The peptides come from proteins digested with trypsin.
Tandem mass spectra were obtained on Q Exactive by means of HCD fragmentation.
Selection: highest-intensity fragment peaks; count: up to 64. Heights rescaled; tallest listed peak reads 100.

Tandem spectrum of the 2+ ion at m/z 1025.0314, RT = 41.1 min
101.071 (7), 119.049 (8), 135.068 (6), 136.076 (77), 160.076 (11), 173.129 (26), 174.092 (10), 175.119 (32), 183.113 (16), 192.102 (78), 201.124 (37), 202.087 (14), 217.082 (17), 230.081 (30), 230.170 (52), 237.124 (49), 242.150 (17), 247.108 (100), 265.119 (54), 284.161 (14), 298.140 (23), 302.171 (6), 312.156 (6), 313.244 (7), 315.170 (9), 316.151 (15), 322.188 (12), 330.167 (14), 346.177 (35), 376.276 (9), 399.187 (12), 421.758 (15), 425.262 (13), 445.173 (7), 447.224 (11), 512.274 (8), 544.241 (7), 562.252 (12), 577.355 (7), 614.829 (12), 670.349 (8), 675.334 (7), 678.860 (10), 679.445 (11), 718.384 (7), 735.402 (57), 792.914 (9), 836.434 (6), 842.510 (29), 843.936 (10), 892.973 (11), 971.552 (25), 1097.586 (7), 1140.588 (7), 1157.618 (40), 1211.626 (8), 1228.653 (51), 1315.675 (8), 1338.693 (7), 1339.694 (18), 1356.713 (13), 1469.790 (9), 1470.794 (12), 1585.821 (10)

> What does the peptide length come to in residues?
It has 15 residues.

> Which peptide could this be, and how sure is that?
YTVTDLQAGEEYK(+229.16)FR (prob. 0.99)

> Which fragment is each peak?
immonium Q = 101.071 | immonium Y = 136.076 | int(TV-CO) = 173.129 | y1 = 175.119 | int(TV-H2O) = 183.113 | int(TV) = 201.124 | int(TD) = 217.082 | whole tag = 230.170 | a2 = 237.124 | int(LQ) = 242.150 | b2-H2O = 247.108 | b2 = 265.119 | int(TVT-H2O) = 284.161 | int(VTD-H2O) = 298.140 | int(TVT) = 302.171 | int(TDL-H2O) = 312.156 | int(VTD) = 316.151 | y2 = 322.188 | int(TDL) = 330.167 | b3-H2O = 346.177 | b4-H2O = 447.224 | b5-H2O = 562.252 | y8++ = 614.829 | y9-NH3++ = 670.349 | b6-H2O = 675.334 | y9++ = 678.860 | y3 = 679.445 | y10++ = 735.402 | y11++ = 792.914 | y4 = 842.510 | y13++ = 892.973 | y5 = 971.552 | y7-NH3 = 1140.588 | y7 = 1157.618 | y8-NH3 = 1211.626 | y8 = 1228.653 | y9-H2O = 1338.693 | y9-NH3 = 1339.694 | y9 = 1356.713 | y10 = 1469.790 | y10 M+1 = 1470.794

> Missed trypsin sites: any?
1 left uncut: after K13.

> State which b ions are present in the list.
b2.

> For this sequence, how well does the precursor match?
A theoretical m/z of 1025.0282 puts the error at +3.2 ppm.